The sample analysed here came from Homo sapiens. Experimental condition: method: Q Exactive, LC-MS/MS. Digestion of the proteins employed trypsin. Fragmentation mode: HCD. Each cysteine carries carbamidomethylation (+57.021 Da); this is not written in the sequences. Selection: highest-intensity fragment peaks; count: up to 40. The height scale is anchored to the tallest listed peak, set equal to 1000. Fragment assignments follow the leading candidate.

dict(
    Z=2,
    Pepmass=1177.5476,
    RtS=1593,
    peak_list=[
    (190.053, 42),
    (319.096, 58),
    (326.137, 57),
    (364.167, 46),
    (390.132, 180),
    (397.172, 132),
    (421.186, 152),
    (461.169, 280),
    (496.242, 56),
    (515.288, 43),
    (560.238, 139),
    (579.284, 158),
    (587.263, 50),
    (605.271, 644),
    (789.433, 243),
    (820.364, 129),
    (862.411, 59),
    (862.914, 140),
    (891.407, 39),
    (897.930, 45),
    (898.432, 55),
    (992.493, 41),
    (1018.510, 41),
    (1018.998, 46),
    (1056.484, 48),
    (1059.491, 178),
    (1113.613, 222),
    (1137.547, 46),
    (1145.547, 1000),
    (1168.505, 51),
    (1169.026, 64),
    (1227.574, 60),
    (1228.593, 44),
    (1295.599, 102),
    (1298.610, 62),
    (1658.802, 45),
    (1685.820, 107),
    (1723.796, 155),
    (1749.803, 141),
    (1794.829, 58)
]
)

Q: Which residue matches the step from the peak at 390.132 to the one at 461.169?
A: Between the peaks lies a gap of 71.037, matching alanine (A), for which the residue mass is 71.037.

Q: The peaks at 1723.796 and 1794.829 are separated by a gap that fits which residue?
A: The difference is 71.033, which corresponds to alanine (A), residue mass 71.037.

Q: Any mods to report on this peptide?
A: Yes. What should be reported: acetylation on the N-terminus and oxidation on M1.

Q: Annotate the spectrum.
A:
364.167	y3
421.186	y4
605.271	y6
820.364	y8
891.407	y9
1059.491	y11
1227.574	y13
1298.610	y14
1723.796	y18
862.411	y18 2+
1794.829	y19
897.930	y19 2+
1018.510	y22 2+
190.053	b1
319.096	b2
390.132	b3
461.169	b4
560.238	b5
1056.484	b10
1295.599	b13
1749.803	b18
587.263	y6-H2O
326.137	b3-CH4SO
397.172	b4-CH4SO
496.242	b5-CH4SO
1685.820	b18-CH4SO
1145.547	p-CH4SO 2+
1169.026	p-NH3 2+
898.432	y19 2+ 13C

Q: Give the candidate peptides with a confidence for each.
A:
1. (+42.01)-M(+15.99)EAAVAPGRDAPAPAASQPSGCGK: near certain, 99%

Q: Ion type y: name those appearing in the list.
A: y3, y4, y6, y8, y9, y11, y13, y14, y18, y19 and y22.